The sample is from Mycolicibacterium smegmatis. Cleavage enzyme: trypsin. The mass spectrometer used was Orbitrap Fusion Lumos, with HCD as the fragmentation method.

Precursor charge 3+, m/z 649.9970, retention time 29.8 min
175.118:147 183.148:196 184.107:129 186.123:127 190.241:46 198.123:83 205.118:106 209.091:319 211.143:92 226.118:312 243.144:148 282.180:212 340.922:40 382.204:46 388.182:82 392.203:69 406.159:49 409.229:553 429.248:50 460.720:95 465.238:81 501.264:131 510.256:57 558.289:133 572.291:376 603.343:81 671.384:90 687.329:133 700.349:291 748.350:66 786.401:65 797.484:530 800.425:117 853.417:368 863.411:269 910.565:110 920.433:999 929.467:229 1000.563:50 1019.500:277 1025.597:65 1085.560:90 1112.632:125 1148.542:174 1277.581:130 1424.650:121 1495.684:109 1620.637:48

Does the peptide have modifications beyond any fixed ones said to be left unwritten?
Nope.

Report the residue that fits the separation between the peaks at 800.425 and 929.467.
The distance between the peaks is 129.042, which fits the residue mass of glutamate (E), 129.043.

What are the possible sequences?
NKPIAFEEVGYQYPHR, probability 99%

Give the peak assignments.
175.118 is y(1); 409.229 is y(3); 205.118 is y(3)^2+; 572.291 is y(4); 700.349 is y(5); 863.411 is y(6); 920.433 is y(7); 460.720 is y(7)^2+; 1019.500 is y(8); 510.256 is y(8)^2+; 1148.542 is y(9); 1277.581 is y(10); 1424.650 is y(11); 1495.684 is y(12); 748.350 is y(12)^2+; 853.417 is y(14)^2+; 243.144 is b(2); 671.384 is b(6); 800.425 is b(7); 929.467 is b(8); 465.238 is b(8)^2+; 1085.560 is b(10); 392.203 is y(3)-17; 226.118 is b(2)-17; 183.148 is internal PI-28; 211.143 is internal PI; 282.180 is internal PIA; 406.159 is internal FEE; 429.248 is internal PIAF; 558.289 is internal PIAFE; 687.329 is internal PIAFEE

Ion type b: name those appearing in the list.
b2, b6, b7, b8 and b10.

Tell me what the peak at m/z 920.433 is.
m/z 920.433 corresponds to y(7), i.e. the last 7 residues (GYQYPHR), charge 1+.